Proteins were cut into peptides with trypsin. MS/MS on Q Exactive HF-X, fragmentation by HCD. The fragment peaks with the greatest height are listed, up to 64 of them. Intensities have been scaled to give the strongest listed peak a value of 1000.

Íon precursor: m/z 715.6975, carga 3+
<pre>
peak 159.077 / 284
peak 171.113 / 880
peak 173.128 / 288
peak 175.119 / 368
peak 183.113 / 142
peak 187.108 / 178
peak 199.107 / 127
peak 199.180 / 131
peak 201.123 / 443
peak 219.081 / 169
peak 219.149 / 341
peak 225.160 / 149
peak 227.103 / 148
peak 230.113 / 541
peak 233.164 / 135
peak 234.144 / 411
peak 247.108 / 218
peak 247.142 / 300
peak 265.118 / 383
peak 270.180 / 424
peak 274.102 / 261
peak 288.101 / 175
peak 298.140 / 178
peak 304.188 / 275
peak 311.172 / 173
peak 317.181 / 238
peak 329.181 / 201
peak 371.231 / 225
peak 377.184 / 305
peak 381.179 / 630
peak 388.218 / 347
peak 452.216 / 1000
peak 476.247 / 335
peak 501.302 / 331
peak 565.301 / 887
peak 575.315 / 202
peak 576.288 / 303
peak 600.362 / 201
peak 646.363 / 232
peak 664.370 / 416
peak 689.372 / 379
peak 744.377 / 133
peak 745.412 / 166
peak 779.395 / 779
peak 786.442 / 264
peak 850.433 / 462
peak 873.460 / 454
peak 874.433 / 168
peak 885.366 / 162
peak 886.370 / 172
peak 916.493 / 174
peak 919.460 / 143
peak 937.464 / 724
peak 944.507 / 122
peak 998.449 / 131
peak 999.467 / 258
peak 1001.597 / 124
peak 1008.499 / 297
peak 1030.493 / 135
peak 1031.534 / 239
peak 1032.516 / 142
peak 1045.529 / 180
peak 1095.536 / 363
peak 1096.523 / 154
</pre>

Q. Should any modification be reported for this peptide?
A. Yes, oxidation on M19.

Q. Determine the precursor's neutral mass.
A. The calculation (m/z − 1.00728) × 3 returns 2144.071 Da.

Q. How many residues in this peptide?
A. Length: 21 residues.

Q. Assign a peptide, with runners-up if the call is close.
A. GIVTQFVSSMSASADVLAM[Oxidation]SK
Certainty: very likely

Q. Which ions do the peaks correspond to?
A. 452.216 = y4, 565.301 = y5, 171.113 = b2, 779.395 = y7, 937.464 = y9, 381.179 = y3, 230.113 = internal TQ, 850.433 = y8, 873.460 = y9-CH4SO, 201.123 = internal VT, 270.180 = b3, 664.370 = y6, 234.144 = y2, 1095.536 = y11, 388.218 = y4-CH4SO, 219.149 = internal FV-CO, 476.247 = internal VTQF, 501.302 = y5-CH4SO, 377.184 = internal TQF, 247.142 = internal FV, 1008.499 = y10, 173.128 = internal VT-CO, 159.077 = internal SA, 274.102 = internal SAD, 1031.534 = y11-CH4SO, 317.181 = y3-CH4SO, 371.231 = b4, 329.181 = internal VTQ, 187.108 = internal VS, 311.172 = internal VTQ-H2O, 219.081 = internal SM, 919.460 = y9-H2O, 183.113 = internal VT-H2O, 1032.516 = b10-H2O, 944.507 = y10-CH4SO

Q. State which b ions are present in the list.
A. b2, b3 and b4.

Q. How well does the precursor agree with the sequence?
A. The computed m/z is 715.6904; the error is therefore +9.9 ppm.

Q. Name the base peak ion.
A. The peak at m/z 452.216 belongs to y4, i.e. the last 4 residues (AMSK), charge 1+.